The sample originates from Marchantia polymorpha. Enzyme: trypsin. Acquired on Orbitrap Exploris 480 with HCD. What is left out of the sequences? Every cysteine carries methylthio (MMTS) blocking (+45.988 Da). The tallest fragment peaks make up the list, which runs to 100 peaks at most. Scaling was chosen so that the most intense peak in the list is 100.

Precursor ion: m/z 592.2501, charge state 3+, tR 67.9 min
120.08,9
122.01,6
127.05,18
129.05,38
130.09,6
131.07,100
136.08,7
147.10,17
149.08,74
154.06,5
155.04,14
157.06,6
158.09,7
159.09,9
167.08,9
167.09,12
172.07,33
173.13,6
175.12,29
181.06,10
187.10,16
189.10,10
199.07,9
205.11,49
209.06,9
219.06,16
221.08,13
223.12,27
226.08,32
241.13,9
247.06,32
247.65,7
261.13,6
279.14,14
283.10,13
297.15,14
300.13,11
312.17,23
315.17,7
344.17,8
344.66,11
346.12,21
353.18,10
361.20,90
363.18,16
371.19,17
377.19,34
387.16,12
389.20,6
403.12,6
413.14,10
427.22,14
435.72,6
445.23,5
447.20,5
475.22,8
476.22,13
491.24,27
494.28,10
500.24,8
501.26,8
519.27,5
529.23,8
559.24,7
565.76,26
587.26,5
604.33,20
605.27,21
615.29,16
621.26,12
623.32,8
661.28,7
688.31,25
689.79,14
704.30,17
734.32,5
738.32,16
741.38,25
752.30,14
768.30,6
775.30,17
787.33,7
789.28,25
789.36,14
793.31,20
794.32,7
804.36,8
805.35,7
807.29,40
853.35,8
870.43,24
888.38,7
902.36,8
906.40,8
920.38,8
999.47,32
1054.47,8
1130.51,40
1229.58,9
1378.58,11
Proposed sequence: GNQPCVMEEHLQGMR 90%
Formula: C70H115N23O23S4 | Calculated monoisotopic mass: 1773.7419 Da | Mass error: -7.6 ppm | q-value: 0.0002 | Organism: Marchantia polymorpha | Observed mass: 1773.728 Da | Specificity: one end was not made by the enzyme | Order not shown by the fragments: G1-N2, G13-M14
Ions assigned: y9 = 1130.51, b2 = 172.07, y8 = 999.47, y1 = 175.12, y4 = 491.24, y9++ = 565.76, y6 = 741.38, y7 = 870.43, internal PCV = 346.12, y5 = 604.33, y6++ = 371.19, y10++ = 615.29, y3 = 363.18, y12++ = 738.32, b2-NH3 = 155.04, y11++ = 689.79, b3-NH3 = 283.10, y11 = 1378.58, b3 = 300.13, y10 = 1229.58, y8++ = 500.24, y1-NH3 = 158.09, y7++ = 435.72, b2-H2O = 154.06